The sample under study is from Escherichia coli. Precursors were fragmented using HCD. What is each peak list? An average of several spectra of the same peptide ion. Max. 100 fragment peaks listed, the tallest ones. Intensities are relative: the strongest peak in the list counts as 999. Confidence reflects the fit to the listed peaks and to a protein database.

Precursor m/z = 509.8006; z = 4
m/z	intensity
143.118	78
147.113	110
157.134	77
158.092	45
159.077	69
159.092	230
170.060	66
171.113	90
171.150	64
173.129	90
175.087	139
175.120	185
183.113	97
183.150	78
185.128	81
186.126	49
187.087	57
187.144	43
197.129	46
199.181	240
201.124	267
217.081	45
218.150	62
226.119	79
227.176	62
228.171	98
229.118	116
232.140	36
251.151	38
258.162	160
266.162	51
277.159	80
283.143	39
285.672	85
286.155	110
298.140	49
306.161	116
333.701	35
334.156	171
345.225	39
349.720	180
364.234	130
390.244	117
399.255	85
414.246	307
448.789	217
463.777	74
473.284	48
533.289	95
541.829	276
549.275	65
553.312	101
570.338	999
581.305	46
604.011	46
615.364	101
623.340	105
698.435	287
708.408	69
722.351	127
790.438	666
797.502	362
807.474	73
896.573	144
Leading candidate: LLHKDTVFWVVKPQIGR 99%
Modified residues: none | Elemental formula: C97H154N26O22 | Protein match: Intermembrane transport protein PqiB (pqiB, P43671) | Location: 97-113 | Organism: Escherichia coli | Order not fixed by the main ion series: K4-T6
Ions assigned:
143.118  int(IG-CO)
158.092  y1-NH3+
159.092  W immonium
171.113  int(IG)
173.129  int(TV-CO)
175.120  y1+
183.113  int(TV-H2O)
199.181  a2+
201.124  int(TV)
217.081  int(DT)
226.119  int(PQ)
227.176  b2+
228.171  int(VK)
232.140  y2+
251.151  int(LH)
258.162  int(WV-CO)
266.162  int(HK)
277.159  y5-NH3++
285.672  y5++
286.155  int(WV)
306.161  int(FW-CO)
334.156  int(FW)
345.225  y3+
349.720  y6++
364.234  b3+
399.255  y7++
448.789  y8++
473.284  y4+
541.829  y9++
553.312  y5-NH3+
570.338  y5+
604.011  y15+++
615.364  y10++
698.435  y6+
708.408  b6+
797.502  y7+
807.474  b7+
896.573  y8+